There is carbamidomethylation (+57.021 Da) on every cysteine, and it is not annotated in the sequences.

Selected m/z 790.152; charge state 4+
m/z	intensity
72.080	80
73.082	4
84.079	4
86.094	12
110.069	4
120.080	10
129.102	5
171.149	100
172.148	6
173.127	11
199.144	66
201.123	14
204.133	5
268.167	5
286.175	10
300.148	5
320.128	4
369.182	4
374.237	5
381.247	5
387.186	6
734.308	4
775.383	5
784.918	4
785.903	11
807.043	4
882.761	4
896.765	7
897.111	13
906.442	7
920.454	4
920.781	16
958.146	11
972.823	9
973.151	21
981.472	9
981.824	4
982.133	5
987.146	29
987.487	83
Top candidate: VVSLADIFEHVEGEEFGDFIELHK(carb)AVGK
Conf.: 25%
Neutral mass: 3156.579 Da
Matched peaks: 204.133: y2, 374.237: y4, 896.765: y23+++, 920.454: y24+++, 958.146: y25+++, 987.146: y26+++, 199.144: b2, 286.175: b3, 129.102: y1-H2O, 268.167: b3-H2O, 381.247: b4-H2O, 171.149: a2, 785.903: prec-NH3++++, 173.127: SL-CO internal, 201.123: SL internal, 387.186: SLAD internal, 72.080: immonium V, 84.079: immonium K-NH3, 86.094: immonium L/I, 110.069: immonium H, 120.080: immonium F, 73.082: immonium V isotope, 987.487: y26+++ isotope

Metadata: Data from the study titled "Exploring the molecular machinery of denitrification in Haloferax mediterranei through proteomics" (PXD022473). The sample under study is from Haloferax mediterranei ATCC 33500. Sample details: strain: R-4 (ATCC 33500); material: membrane fraction (detergent micelles); genotype: wild type; treatment: anaerobic with 50 mM nitrate (denitrifying); time: 6 days anaerobic incubation; medium: 20% salt water with 0.5% yeast extract; extract: Triton X-100 solubilised membrane proteins; method: reversed-phase peptide LC, positive ESI QTOF, Auto MS/MS. Digested with trypsin. Fragment ions were generated by CID.